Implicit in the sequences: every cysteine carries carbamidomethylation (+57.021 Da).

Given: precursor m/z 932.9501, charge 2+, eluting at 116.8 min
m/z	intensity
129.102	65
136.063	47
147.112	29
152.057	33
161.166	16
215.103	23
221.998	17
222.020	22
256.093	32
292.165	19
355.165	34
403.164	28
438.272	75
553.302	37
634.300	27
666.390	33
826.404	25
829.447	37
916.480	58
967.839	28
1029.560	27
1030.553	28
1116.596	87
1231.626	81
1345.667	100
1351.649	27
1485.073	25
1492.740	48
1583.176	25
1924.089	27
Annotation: 147.112 y1; 438.272 y3; 553.302 y4; 666.390 y5; 829.447 y6; 916.480 y7; 1029.560 y8; 1116.596 y9; 1231.626 y10; 1345.667 y11; 1492.740 y12; 215.103 b2; 129.102 y1-H2O; 355.165 b4-H2O; 292.165 int YK
Potential peptides: {"VDGTFNDSLSYLDYKK": 0.99}
Modified residues: none
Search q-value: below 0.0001
Order taken from the database: V1-D2, G3-T4, Y14-K15

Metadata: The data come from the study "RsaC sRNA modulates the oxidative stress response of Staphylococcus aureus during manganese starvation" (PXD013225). Sampled organism(s): Staphylococcus aureus. The study examines how the atypical small RNA RsaC of Staphylococcus aureus controls the oxidative stress response, manganese import and nutritional immunity. Label-free proteomics compared cytoplasmic proteins of tested strains grown for 6 h in BHI or in manganese-depleted (chelex-treated) BHI with or without added MnCl2. Recorded for this sample: material: cytoplasmic proteins; method: label-free nanoLC-MS/MS. Proteolysis: trypsin.